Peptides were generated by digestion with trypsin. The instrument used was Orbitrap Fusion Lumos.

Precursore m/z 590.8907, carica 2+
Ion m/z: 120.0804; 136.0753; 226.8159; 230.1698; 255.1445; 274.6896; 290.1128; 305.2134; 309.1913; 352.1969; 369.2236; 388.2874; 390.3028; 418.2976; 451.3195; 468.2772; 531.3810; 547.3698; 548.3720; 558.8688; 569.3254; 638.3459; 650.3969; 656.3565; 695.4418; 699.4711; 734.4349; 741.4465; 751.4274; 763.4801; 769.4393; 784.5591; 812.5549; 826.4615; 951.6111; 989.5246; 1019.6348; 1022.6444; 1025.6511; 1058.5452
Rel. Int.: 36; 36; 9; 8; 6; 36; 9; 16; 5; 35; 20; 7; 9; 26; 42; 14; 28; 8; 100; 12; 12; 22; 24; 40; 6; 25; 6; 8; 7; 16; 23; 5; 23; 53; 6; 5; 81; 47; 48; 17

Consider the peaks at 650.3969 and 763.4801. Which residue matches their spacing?
Here the gap is 113.0832, a match for leucine or isoleucine (L/I) with its residue mass of 113.0841.

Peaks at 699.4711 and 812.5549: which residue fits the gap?
The match is leucine or isoleucine (L/I): gap 113.0838, residue mass 113.0841.

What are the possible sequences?
(tmtpro)-ILPALPPR (confidence 98%)

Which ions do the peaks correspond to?
y2-NH3 255.14
intact tag 305.21
y3-NH3 352.20
y3 369.22
a1 390.30
b1 418.30
b2 531.38
y6 650.40
b4 699.47
y7 763.48
a5 784.56
b5 812.55

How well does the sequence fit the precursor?
Error +0.4 ppm vs. calculated m/z 590.8905.